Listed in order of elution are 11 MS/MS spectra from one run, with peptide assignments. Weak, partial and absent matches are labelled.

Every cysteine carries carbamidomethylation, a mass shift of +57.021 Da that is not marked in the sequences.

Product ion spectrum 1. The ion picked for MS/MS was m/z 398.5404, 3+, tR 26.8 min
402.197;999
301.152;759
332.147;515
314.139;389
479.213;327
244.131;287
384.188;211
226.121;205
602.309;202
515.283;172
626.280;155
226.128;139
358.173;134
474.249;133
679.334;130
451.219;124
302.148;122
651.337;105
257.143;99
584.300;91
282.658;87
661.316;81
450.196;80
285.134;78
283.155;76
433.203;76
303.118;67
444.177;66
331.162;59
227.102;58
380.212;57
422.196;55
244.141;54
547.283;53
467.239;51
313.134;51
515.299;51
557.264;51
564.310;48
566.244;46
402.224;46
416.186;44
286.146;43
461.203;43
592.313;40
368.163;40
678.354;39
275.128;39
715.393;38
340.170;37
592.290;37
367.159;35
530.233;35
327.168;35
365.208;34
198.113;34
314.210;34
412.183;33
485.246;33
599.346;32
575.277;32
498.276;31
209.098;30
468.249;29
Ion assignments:
m/z 402.197: y4
m/z 301.152: y3
m/z 332.147: b3
m/z 314.139: b3-H2O
m/z 479.213: b4
m/z 244.131: y2
m/z 384.188: y4-H2O
m/z 226.121: y2-H2O
m/z 602.309: y6
m/z 515.283: y5
m/z 679.334: b6
m/z 451.219: a4
m/z 651.337: a6
m/z 584.300: y6-H2O
m/z 661.316: b6-H2O
m/z 285.134: int HF
m/z 331.162: b6-H2O++
m/z 227.102: y2-NH3
m/z 422.196: int HHF
m/z 461.203: b4-H2O
m/z 275.128: int HH
m/z 715.393: y7
m/z 340.170: b6++
m/z 592.290: b5
m/z 314.210: int LSI
Rank 1: GHHFLSITGD[-18.0106]K
Reliability: 85%

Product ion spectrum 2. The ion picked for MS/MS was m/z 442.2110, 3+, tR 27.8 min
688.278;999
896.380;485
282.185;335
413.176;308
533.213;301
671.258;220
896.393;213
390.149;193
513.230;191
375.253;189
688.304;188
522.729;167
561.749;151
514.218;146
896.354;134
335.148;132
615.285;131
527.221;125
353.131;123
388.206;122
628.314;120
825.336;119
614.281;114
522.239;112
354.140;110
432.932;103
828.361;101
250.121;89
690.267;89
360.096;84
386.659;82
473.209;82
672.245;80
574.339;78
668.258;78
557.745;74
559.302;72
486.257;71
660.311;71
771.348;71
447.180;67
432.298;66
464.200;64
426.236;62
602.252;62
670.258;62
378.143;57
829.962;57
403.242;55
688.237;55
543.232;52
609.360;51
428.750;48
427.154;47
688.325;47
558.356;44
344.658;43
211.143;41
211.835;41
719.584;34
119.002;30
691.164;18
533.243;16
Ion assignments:
m/z 688.278: y5
m/z 896.380: y7
m/z 282.185: b3
m/z 413.176: y6++
m/z 671.258: y5-NH3
m/z 513.230: y8-H2O++
m/z 335.148: y2
m/z 825.336: y6
m/z 614.281: y10++
m/z 354.140: int SHE
m/z 557.745: y9++
m/z 464.200: y3
m/z 211.143: b2
Rank 1: PLAFAHSHECR
Reliability: 99%

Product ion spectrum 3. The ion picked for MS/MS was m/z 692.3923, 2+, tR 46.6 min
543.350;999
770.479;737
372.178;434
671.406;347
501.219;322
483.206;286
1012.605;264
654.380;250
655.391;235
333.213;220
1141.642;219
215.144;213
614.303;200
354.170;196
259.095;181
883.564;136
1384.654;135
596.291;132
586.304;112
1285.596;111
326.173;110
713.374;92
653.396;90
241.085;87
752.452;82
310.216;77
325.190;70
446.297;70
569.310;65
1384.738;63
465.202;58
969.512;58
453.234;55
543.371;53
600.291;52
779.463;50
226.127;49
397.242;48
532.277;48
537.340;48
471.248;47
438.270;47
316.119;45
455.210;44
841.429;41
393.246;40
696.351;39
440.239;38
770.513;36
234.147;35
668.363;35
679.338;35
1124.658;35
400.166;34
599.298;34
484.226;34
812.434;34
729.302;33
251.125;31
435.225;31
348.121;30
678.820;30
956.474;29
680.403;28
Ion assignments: none made
Rank 1: no confident match

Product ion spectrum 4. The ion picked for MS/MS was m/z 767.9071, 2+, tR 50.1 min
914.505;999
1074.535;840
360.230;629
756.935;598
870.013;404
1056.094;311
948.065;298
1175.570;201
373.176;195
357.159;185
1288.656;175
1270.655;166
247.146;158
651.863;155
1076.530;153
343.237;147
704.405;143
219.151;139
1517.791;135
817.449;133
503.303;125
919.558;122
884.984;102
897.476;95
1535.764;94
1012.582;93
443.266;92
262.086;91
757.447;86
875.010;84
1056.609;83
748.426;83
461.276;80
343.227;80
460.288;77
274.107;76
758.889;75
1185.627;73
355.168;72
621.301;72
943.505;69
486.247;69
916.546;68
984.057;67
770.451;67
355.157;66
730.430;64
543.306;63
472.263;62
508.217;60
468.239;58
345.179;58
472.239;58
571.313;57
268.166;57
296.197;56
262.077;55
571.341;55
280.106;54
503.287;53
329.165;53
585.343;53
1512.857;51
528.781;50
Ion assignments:
m/z 914.505: y9
m/z 1074.535: y10
m/z 360.230: b3
m/z 1175.570: y11
m/z 1288.656: y12
m/z 1270.655: y12-H2O
m/z 247.146: b2
m/z 219.151: a2
m/z 817.449: y8
m/z 897.476: y9-NH3
m/z 443.266: b4-H2O
m/z 262.086: int TC
m/z 461.276: b4
m/z 758.889: prec-H2O++
m/z 621.301: b5
m/z 730.430: y7
m/z 503.287: y5
Rank 1: FVLTCPSNLGTGLR
Reliability: 99%

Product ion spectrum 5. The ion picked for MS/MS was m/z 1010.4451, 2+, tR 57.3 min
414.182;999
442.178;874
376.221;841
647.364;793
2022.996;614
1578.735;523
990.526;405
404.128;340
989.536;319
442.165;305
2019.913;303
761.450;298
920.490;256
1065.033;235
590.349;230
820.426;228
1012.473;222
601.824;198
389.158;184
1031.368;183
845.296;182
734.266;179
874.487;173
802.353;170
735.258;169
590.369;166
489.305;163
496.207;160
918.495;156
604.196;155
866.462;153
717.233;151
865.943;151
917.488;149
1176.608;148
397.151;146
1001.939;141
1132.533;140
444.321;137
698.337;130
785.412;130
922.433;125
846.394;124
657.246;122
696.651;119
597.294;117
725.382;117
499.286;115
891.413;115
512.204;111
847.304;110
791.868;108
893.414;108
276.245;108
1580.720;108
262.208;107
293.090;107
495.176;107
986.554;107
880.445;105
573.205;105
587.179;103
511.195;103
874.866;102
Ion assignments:
m/z 414.182: a4
m/z 442.178: b4
m/z 376.221: y3
m/z 647.364: y6
m/z 1578.735: y13
m/z 989.536: y9
m/z 590.349: y5
m/z 1031.368: b8
m/z 845.296: b7
m/z 874.487: y8
m/z 489.305: y4
m/z 717.233: b6
m/z 1001.939: prec-NH3++
m/z 846.394: y14++
Rank 1: CQ[-17.0265]GICDQWDNLGTLTQK
Reliability: 70%

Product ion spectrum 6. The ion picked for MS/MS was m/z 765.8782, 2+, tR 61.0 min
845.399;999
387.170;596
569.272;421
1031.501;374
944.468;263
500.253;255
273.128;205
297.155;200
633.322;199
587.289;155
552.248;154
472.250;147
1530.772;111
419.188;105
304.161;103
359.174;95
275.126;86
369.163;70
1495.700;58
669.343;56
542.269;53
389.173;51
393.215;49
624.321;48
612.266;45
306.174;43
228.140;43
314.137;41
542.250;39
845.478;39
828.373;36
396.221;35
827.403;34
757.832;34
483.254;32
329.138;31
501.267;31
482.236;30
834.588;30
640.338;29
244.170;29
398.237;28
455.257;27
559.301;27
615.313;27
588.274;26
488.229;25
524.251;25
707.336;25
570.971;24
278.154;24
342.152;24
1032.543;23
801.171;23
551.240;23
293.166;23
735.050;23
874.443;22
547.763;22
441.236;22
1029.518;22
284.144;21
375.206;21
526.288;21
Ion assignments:
m/z 845.399: y7
m/z 387.170: b3
m/z 569.272: b5-H2O
m/z 1031.501: y9
m/z 944.468: y8
m/z 500.253: b4
m/z 273.128: b2
m/z 633.322: y5
m/z 587.289: b5
m/z 419.188: y3
m/z 304.161: y2
m/z 359.174: a3
m/z 369.163: b3-H2O
m/z 314.137: int PDT
m/z 828.373: y7-NH3
m/z 615.313: y5-H2O
Rank 1: [+27.9949]-MINLSVPDTIDER
Reliability: 90%

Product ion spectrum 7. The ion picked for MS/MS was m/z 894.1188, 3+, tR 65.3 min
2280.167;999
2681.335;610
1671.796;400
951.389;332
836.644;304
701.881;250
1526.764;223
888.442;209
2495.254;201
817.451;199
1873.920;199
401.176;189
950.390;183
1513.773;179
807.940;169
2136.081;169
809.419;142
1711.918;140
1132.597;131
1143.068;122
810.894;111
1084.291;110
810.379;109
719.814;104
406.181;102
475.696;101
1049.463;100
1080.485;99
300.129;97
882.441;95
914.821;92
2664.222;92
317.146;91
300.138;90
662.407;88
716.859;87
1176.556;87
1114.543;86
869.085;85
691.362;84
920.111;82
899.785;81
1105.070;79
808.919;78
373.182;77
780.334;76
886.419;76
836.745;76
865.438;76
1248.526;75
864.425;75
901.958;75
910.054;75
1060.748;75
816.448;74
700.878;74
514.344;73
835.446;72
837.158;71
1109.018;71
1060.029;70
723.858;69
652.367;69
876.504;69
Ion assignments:
m/z 2280.167: y20
m/z 888.442: prec-NH3+++
m/z 2495.254: y22
m/z 401.176: b4
m/z 950.390: y8
m/z 807.940: b15-NH3++
m/z 810.379: y14++
m/z 475.696: y8++
m/z 1049.463: y9
m/z 300.129: b3
m/z 373.182: a4
m/z 816.448: b15++
m/z 700.878: b13-H2O++
Rank 1: GQNTPTVIHIPLFNVVNCGDKLED
Reliability: 65%

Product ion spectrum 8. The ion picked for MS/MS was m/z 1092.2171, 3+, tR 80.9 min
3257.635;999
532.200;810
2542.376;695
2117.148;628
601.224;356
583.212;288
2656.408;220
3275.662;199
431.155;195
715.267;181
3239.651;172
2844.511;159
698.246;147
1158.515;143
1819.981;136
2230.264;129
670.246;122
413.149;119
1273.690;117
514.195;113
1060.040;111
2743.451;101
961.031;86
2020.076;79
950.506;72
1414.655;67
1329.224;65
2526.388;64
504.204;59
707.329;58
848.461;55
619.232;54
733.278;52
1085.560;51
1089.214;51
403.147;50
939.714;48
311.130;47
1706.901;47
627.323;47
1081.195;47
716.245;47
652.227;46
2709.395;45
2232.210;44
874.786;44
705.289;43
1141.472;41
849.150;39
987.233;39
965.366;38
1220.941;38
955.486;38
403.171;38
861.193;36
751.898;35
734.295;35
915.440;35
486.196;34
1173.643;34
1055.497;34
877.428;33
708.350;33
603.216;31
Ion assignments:
m/z 532.200: b4
m/z 2542.376: y22
m/z 2117.148: y18
m/z 601.224: b5-H2O
m/z 2656.408: y23
m/z 431.155: b3
m/z 715.267: b6-H2O
m/z 2844.511: y25
m/z 1158.515: b10
m/z 1819.981: y15
m/z 2230.264: y19
m/z 413.149: b3-H2O
m/z 514.195: b4-H2O
m/z 2743.451: y24
m/z 2020.076: y17
m/z 504.204: a4
m/z 619.232: b5
m/z 733.278: b6
m/z 1085.560: b19-H2O++
m/z 1706.901: y14
m/z 716.245: b6-NH3
m/z 1141.472: b10-NH3
m/z 877.428: y7
Rank 1: [+27.9949]-ESWTSNPTNLPTVLQQIHLPIVDQSICR
Reliability: 35%

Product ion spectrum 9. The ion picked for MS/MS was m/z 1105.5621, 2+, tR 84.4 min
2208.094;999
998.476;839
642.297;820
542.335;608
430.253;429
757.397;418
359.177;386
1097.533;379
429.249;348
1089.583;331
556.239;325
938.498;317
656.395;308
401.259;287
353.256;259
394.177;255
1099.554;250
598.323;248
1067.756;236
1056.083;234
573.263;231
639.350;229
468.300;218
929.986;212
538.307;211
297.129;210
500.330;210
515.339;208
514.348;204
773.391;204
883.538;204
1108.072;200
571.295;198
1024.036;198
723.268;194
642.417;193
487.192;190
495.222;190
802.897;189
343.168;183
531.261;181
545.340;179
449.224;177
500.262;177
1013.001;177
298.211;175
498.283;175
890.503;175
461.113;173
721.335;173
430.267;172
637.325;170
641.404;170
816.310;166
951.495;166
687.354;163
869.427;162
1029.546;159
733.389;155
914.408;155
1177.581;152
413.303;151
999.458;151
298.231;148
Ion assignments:
m/z 998.476: y8
m/z 642.297: y5
m/z 542.335: b5
m/z 359.177: int MLN
m/z 1097.533: y9
m/z 429.249: b4
m/z 401.259: a4
m/z 394.177: y3
m/z 639.350: b6-NH3
m/z 495.222: y4
m/z 1013.001: y17++
m/z 298.211: b3
m/z 869.427: y7
Rank 1: LALMLNDVELVENIFTSCK via the M+1 peak
Reliability: 95%

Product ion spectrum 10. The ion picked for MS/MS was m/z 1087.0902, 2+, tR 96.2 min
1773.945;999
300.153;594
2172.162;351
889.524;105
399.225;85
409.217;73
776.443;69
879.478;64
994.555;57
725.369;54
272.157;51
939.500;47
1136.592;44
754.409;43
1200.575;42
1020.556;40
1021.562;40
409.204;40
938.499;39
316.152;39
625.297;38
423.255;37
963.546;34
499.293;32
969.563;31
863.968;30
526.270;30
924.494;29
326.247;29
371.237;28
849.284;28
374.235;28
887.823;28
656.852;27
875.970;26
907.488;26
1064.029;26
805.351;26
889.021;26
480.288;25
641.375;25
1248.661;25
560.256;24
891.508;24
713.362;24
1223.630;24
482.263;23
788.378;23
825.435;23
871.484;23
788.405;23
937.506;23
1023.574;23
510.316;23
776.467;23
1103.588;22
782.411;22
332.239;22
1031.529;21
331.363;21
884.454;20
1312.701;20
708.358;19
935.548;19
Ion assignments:
m/z 1773.945: y16
m/z 300.153: b3
m/z 2172.162: prec
m/z 889.524: y8
m/z 399.225: b4
m/z 776.443: y7
m/z 272.157: a3
m/z 754.409: b14-NH3++
m/z 1020.556: y9
m/z 1021.562: y9 iso1
m/z 316.152: int DTV
m/z 924.494: b9
m/z 1248.661: y11
m/z 825.435: b8
m/z 782.411: y14++
Rank 1: GELVPLDTVLDMIKDAMIAK via the M+1 peak
Reliability: 85%

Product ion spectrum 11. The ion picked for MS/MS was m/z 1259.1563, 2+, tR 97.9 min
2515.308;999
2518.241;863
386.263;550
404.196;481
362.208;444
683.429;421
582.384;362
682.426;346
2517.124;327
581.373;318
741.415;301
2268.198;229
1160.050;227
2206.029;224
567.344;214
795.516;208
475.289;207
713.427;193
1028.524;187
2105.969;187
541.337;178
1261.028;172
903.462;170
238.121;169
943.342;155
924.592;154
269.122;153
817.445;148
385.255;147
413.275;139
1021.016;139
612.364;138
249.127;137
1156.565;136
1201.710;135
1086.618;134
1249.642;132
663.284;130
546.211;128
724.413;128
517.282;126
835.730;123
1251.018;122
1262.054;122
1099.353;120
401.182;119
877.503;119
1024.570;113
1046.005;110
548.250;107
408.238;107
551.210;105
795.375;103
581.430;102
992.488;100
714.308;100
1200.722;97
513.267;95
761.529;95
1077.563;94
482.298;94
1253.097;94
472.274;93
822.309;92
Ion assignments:
m/z 404.196: y3
m/z 741.415: b7
m/z 541.337: b5
m/z 903.462: y7
m/z 413.275: b4
m/z 612.364: b6
m/z 1249.642: prec-H2O++
m/z 517.282: y4
Rank 1: SLLVQAEGIEKTETNSWLLCPK via the M+1 peak
Reliability: 60%
Alternative assignments: SLLVQAEGIEKTETN[+0.9840]SWLLCPK (5%)

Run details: The study characterises the host–parasite interface between Ligula intestinalis plerocercoids and their fish host, the common bream. Proteomes of tegumental washes from the parasite surface and of body cavity washes from infected and uninfected bream were compared, with each sample run in duplicate. Sample details: extract: PBS wash with protease inhibitors. The peptides come from proteins digested with trypsin. The mass spectrometer used for acquisition was timsTOF Pro.